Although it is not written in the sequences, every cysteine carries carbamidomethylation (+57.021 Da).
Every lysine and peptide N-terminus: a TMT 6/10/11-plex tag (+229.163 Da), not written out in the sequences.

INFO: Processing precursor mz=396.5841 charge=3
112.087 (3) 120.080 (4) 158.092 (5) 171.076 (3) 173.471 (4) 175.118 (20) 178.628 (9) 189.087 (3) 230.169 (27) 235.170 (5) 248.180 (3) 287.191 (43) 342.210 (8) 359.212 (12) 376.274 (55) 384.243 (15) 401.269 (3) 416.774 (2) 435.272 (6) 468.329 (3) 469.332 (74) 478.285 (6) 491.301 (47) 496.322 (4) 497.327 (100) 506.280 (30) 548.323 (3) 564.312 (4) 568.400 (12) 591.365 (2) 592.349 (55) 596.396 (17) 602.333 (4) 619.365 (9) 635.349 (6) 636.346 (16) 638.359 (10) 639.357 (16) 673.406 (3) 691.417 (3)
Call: GPIVTDK [99%]
Elemental formula: C48[13C]8H96N10[15N]2O15; Calculated mass: 1186.7327 Da; Share of listed intensity explained: 69%; Bond coverage: 6 of 6; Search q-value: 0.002; Protein match: ATP synthase subunit beta (CTHT_0006240, G0RYC9); Species: Chaetomium thermophilum
Peak identities:
tag ion: 230.169
b1: 287.191
y1: 376.274
b2: 384.243
a3: 469.332
y2: 491.301
b3: 497.327
a4: 568.400
y3: 592.349
b4: 596.396
y4-H2O: 673.406
y4: 691.417

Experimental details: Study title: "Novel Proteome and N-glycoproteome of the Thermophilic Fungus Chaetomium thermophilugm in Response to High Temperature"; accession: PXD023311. The sample was taken from Thermochaetoides thermophila. Sample conditions: strain: CGMCC 3.17990; material: mycelium; medium: CCM medium; time: 3 days growth; temperature: 30, 50 and 55 °C mixed in one TMT set; fraction: 4. Enzymatic digestion was performed using trypsin. Spectra were recorded on Q Exactive Plus using HCD fragmentation.